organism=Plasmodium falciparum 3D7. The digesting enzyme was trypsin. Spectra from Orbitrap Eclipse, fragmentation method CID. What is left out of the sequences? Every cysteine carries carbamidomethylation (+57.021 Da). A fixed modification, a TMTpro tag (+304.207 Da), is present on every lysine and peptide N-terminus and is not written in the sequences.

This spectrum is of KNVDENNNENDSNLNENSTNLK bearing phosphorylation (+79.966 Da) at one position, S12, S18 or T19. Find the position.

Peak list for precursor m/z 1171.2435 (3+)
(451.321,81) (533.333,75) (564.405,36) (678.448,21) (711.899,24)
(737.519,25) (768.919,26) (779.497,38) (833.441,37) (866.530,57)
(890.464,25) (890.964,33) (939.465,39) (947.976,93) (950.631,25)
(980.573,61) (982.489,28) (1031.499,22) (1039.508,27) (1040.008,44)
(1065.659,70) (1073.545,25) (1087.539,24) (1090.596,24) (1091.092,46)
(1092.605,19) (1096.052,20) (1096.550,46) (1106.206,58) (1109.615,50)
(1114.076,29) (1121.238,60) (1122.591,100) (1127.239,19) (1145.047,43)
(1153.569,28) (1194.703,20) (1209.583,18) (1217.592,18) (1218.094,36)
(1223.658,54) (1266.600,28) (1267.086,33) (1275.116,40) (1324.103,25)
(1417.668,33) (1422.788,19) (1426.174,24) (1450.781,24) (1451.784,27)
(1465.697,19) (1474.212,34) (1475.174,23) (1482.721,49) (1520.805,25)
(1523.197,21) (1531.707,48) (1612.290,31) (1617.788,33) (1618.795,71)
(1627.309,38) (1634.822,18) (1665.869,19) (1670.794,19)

Looking at y5 at 866.530, y6 at 980.573 and y8 at 1223.658, the match is with S12, not with S18. Placement on S12 fits y5 at 866.530, y6 at 980.573 and y8 at 1223.658; placement on T19 does not. The site is S12, that is, KNVDENNNENDS(+79.97)NLNENSTNLK.

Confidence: very high
Peaks accounted for: {"451.321": "y1", "533.333": "b4(2+)", "564.405": "y2", "678.448": "y3", "711.899": "b7(2+)", "737.519": "b1", "768.919": "b8(2+)", "779.497": "y4", "833.441": "b9(2+)", "866.530": "y5", "890.464": "b10(2+)", "890.964": "b10(2+) 13C", "939.465": "b11-NH3(2+)", "947.976": "b11(2+)", "950.631": "b3", "980.573": "y6", "982.489": "b12-H3PO4(2+)", "1039.508": "b13-H3PO4(2+)", "1040.008": "b13-H3PO4(2+) 13C", "1065.659": "b4", "1096.052": "b14-H3PO4(2+)", "1096.550": "b14-H3PO4(2+) 13C", "1109.615": "y7", "1145.047": "b14(2+)", "1194.703": "b5", "1217.592": "b16-H3PO4(2+)", "1218.094": "b16-H3PO4(2+) 13C", "1223.658": "y8", "1422.788": "b7", "1450.781": "y10", "1451.784": "y10 13C", "1617.788": "y11", "1634.822": "y12-H3PO4", "1665.869": "b9"}